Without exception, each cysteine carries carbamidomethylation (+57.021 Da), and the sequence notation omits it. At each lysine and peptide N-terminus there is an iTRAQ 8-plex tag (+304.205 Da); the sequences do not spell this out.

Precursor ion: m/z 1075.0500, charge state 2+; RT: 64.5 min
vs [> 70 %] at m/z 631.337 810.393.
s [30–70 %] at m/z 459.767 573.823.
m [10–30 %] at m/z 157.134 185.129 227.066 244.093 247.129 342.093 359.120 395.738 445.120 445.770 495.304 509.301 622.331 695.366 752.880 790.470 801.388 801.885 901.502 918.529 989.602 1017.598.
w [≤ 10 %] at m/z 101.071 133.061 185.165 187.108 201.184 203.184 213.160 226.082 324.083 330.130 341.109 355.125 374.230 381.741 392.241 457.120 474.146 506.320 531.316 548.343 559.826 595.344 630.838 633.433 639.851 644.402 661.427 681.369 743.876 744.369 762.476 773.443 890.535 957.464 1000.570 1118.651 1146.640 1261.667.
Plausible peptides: {"SRLEQVEDQDDVIALD": 0.99}
PTMs: only the fixed ones
Calculated monoisotopic mass: 2148.0853 Da
Error: +0.1 ppm
Explained intensity: 64%
Backbone bonds with an ion: 12 of 15
Measured neutral mass: 2148.085 Da
Order taken from the database: V12-A14, L15-D16
Fragment ions: {"101.071": "Imm-Q", "157.134": "int(IA-CO)", "185.129": "int(IA)", "185.165": "int(VI-CO)", "213.160": "int(VI)", "244.093": "int(DQ)", "247.129": "y(2)", "330.130": "int(DDV)", "359.120": "int(DQD)", "392.241": "b(1)", "474.146": "int(DQDD)", "531.316": "b(2)-NH3", "548.343": "b(2)", "622.331": "b(8)-H2O(2+)", "631.337": "b(8)(2+)", "633.433": "a(3)", "644.402": "b(3)-NH3", "661.427": "b(3)", "695.366": "b(9)(2+)", "743.876": "b(10)-H2O(2+)", "744.369": "b(10)-NH3(2+)", "752.880": "b(10)(2+)", "762.476": "a(4)", "773.443": "b(4)-NH3", "790.470": "b(4)", "801.388": "b(11)-H2O(2+)", "801.885": "b(11)-NH3(2+)", "810.393": "b(11)(2+)", "890.535": "a(5)", "901.502": "b(5)-NH3", "918.529": "b(5)", "989.602": "a(6)", "1000.570": "b(6)-NH3", "1017.598": "b(6)", "1118.651": "a(7)", "1146.640": "b(7)", "1261.667": "b(8)"}

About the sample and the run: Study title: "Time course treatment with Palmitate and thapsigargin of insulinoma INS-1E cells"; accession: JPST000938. Source species: Rattus rattus. Peptides were generated by digestion with trypsin. MS2 spectra: HCD, acquired on LTQ Orbitrap Velos.